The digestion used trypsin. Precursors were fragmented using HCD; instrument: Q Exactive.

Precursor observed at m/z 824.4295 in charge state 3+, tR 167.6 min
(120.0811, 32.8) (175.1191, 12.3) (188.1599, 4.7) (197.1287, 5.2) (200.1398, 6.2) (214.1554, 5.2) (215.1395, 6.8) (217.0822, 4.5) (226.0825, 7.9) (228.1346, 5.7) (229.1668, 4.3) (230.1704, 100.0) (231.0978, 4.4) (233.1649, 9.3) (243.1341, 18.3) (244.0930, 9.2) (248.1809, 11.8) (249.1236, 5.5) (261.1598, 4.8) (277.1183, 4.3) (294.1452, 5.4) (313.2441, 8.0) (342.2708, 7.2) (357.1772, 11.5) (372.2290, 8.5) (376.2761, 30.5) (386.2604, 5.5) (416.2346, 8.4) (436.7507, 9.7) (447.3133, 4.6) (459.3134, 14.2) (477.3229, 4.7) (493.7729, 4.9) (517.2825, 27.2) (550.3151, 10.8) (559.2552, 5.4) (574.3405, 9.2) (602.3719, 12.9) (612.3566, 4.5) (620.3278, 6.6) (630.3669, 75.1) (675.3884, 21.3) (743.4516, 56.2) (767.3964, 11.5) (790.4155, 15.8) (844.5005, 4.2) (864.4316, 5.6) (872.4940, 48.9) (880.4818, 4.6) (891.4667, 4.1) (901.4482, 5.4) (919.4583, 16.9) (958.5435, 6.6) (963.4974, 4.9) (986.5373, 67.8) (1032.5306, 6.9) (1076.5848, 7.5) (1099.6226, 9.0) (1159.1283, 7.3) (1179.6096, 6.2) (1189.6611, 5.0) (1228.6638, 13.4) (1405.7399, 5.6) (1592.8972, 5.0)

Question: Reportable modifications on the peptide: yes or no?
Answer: Yes. Modification entry: a TMT 6/10/11-plex tag on the N-terminus, oxidation on M16 and a TMT 6/10/11-plex tag on K17.

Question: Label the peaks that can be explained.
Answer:
120.08  imm(F)
197.13  int(TI-18)
200.14  int(NI-28)
215.14  int(TI)
217.08  int(DT)
226.08  int(EN-18)
228.13  int(NI)
230.17  tag ion
231.10  int(ET)
233.16  int(FL-28)
243.13  int(LE)
244.09  int(EN)
249.12  int(EF-28)
261.16  int(FL)
277.12  int(EF)
357.18  int(LEN)
376.28  y1
416.23  b2
459.31  y2-64
517.28  b3
574.34  y3-64
602.37  a4
612.36  b4-18
620.33  y3-18
630.37  b4
675.39  y4-64
743.45  b5
790.42  y5-64
844.50  a6
872.49  b6
919.46  y6-64
958.54  a7
986.54  b7
1099.62  b8
1179.61  y8-64
1228.66  b9

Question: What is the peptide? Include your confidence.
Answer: [TMT6plex]-GETILENIEFLEDTDM[Oxidation]K[TMT6plex]
Est. probability: 99%

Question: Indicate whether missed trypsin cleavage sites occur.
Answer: The peptide contains none.

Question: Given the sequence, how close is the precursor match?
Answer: Referenced to the computed m/z of 824.4258, the error is +4.5 ppm.